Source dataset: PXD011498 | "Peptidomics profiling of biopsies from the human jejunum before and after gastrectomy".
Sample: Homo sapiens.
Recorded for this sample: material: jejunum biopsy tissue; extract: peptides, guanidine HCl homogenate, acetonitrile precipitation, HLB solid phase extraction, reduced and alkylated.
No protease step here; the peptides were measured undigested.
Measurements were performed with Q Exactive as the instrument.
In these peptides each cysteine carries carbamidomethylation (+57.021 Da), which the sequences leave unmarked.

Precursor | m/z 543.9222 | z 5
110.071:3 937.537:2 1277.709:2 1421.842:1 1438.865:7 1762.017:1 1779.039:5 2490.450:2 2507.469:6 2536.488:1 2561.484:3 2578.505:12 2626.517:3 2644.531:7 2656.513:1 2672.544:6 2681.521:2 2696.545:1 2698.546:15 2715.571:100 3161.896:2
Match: HAKRVTIMPKDIQLARRIRGERA (60%)
Explained peaks: 1438.865: y12 | 1779.039: y15 | 2507.469: y21 | 2578.505: y22 | 937.537: b8 | 1277.709: b11 | 2626.517: b22 | 1421.842: y12-NH3 | 1762.017: y15-NH3 | 2490.450: y21-NH3 | 2561.484: y22-NH3 | 2715.571: precursor | 110.071: imm H